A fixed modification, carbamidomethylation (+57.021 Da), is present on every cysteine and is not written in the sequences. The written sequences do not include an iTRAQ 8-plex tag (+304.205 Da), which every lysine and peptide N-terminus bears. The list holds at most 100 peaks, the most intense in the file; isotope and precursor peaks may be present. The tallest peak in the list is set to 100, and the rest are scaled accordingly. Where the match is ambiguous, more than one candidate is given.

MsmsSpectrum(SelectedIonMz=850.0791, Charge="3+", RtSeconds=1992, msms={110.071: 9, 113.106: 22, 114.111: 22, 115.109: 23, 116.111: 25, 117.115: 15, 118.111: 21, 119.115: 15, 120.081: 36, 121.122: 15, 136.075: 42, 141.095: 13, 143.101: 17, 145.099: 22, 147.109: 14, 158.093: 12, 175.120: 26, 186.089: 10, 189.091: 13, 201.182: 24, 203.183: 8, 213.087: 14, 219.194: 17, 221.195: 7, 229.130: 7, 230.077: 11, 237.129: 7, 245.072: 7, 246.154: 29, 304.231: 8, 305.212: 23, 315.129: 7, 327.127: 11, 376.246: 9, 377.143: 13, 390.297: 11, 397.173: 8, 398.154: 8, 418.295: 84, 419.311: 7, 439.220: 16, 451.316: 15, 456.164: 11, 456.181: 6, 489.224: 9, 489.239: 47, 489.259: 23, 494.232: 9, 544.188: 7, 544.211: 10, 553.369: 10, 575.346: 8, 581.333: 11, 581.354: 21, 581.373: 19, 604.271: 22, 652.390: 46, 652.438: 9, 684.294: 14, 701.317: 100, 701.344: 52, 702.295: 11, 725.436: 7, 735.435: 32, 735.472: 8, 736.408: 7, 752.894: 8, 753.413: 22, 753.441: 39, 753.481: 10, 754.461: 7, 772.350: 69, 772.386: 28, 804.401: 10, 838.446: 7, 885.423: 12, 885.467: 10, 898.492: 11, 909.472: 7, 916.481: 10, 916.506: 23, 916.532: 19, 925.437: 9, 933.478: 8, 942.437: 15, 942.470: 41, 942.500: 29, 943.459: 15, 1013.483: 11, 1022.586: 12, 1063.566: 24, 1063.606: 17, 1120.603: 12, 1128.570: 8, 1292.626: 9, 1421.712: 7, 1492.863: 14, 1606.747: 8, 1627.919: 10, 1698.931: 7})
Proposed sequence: IYATYFGGDENAGLAPDNEAR
Confidence: 99%
Chemical formula: C105[13C]7H166N29[15N]O38
Explained intensity: 57%
Bonds covered: 18 of 20
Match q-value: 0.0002
Species: Arachis hypogaea
Order not shown by the fragments: G8-D9, N18-E19
Explained peaks:
113.106 → reporter ion
114.111 → reporter ion
115.109 → reporter ion
116.111 → reporter ion
117.115 → reporter ion
118.111 → reporter ion
119.115 → reporter ion
121.122 → reporter ion
136.075 → Y immonium
158.093 → y1-17
175.120 → y1
213.087 → int PD
229.130 → y2-17
230.077 → int DN
246.154 → y2
305.212 → cleaved tag
315.129 → int ENA
327.127 → int PDN
377.143 → int FGGD
390.297 → a1
418.295 → b1
489.239 → y4
553.369 → a2
581.354 → b2
604.271 → y5
652.390 → b3
684.294 → y6-17
701.317 → y6
735.435 → b4-18
753.441 → b4
772.350 → y7
885.423 → y8
898.492 → b5-18
916.506 → b5
925.437 → y9-17
942.470 → y9
1013.483 → y10
1063.566 → b6
1120.603 → b7
1292.626 → b9
1421.712 → b10
1606.747 → b12

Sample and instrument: The sample was prepared from Arachis hypogaea. Sample details: run type: fraction series; material: shell; extract: high-pH reversed-phase peptide fraction; itraq channels: mixed treatment conditions. Proteins were subjected to digestion with trypsin. Instrument: TripleTOF 5600.